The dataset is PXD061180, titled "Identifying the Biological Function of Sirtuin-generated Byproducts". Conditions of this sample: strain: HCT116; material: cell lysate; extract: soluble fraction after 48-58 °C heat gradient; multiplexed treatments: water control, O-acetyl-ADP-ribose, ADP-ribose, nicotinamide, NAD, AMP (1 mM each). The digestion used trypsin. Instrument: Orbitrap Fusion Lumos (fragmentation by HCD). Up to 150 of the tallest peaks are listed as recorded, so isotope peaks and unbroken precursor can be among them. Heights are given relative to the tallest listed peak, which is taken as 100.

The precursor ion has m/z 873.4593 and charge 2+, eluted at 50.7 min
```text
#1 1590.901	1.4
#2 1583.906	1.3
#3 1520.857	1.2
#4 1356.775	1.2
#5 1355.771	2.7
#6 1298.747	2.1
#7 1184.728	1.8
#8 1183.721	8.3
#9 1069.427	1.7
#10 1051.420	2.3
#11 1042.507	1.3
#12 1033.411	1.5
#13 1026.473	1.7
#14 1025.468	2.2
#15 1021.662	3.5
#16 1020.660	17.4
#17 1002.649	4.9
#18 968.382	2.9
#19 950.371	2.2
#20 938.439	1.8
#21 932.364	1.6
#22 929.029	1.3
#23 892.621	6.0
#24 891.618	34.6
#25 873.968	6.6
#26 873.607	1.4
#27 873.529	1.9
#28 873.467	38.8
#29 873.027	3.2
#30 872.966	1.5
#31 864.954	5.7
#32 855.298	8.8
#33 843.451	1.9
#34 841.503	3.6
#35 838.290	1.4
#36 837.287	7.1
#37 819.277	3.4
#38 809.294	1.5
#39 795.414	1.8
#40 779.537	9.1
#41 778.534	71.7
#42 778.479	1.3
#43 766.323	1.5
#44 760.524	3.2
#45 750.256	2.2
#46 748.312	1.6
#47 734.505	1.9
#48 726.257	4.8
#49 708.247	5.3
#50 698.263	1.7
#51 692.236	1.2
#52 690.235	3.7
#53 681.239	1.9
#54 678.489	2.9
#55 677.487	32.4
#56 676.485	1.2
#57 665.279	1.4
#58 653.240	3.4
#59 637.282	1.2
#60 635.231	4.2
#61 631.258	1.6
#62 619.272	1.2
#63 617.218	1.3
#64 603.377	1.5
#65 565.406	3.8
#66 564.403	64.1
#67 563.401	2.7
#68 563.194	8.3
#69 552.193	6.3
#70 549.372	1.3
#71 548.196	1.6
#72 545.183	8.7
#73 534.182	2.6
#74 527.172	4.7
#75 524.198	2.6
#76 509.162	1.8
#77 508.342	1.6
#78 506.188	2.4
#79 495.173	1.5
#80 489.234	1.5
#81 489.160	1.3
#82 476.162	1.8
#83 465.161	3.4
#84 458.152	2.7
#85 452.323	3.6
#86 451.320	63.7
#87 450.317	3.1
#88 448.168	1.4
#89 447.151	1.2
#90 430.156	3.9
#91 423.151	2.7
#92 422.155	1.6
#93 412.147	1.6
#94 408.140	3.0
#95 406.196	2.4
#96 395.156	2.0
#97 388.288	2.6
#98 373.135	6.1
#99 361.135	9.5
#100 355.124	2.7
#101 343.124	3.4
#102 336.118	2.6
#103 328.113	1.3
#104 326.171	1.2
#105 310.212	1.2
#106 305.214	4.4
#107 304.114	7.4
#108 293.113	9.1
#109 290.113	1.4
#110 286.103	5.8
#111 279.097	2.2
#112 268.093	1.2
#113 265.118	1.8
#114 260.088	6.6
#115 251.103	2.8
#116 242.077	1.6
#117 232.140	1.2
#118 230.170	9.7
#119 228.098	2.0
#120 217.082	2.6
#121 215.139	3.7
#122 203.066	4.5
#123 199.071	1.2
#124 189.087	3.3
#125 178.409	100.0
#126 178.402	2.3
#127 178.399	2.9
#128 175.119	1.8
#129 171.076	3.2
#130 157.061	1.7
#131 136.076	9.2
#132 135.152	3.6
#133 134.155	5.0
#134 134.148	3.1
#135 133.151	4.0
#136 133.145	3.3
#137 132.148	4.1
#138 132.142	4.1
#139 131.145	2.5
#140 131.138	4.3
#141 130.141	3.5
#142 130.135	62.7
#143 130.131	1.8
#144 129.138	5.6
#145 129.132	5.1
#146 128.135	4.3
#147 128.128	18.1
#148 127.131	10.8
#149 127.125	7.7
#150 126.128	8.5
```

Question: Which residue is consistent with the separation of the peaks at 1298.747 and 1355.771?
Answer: A difference of 57.024 is observed; it matches glycine (G), residue mass 57.021.

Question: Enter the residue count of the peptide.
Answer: Length: 13 residues.

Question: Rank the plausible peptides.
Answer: SDTSGDYEITLLK(+304.21) (0.99)

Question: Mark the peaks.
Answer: 126.128: tag reporter; 127.125: tag reporter; 127.131: tag reporter; 128.128: tag reporter; 128.135: tag reporter; 129.132: tag reporter; 129.138: tag reporter; 130.131: tag reporter; 130.135: tag reporter; 130.141: tag reporter; 131.138: tag reporter; 131.145: tag reporter; 132.142: tag reporter; 132.148: tag reporter; 133.145: tag reporter; 133.151: tag reporter; 134.148: tag reporter; 134.155: tag reporter; 135.152: tag reporter; 136.076: imm Y; 171.076: TS-18 internal; 189.087: TS internal; 199.071: DT-18 internal; 203.066: b2; 215.139: IT internal; 217.082: DT internal; 242.077: SGD-18 internal; 251.103: DY-28 internal; 260.088: SGD internal; 265.118: YE-28 internal; 279.097: DY internal; 286.103: b3-18; 293.113: YE internal; 304.114: b3; 305.214: tag ion; 336.118: GDY internal; 361.135: DTSG internal; 373.135: b4-18; 406.196: YEI internal; 408.140: DYE internal; 423.151: SGDY internal; 430.156: b5-18; 448.168: b5; 451.320: y1; 452.323: y1 iso1; 465.161: GDYE internal; 545.183: b6-18; 563.194: b6; 564.403: y2; 565.406: y2 iso1; 677.487: y3; 678.489: y3 iso1; 698.263: a7; 708.247: b7-18; 726.257: b7; 760.524: y4-18; 778.534: y4; 779.537: y4 iso1; 837.287: b8-18; 838.290: b8-18 iso1; 855.298: b8; 891.618: y5; 892.621: y5 iso1; 950.371: b9-18; 968.382: b9; 1002.649: y6-18; 1020.660: y6; 1021.662: y6 iso1; 1051.420: b10-18; 1069.427: b10; 1183.721: y7; 1184.728: y7 iso1; 1298.747: y8; 1355.771: y9; 1356.775: y9 iso1

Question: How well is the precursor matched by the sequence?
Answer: A theoretical m/z of 873.4601 puts the error at -0.9 ppm.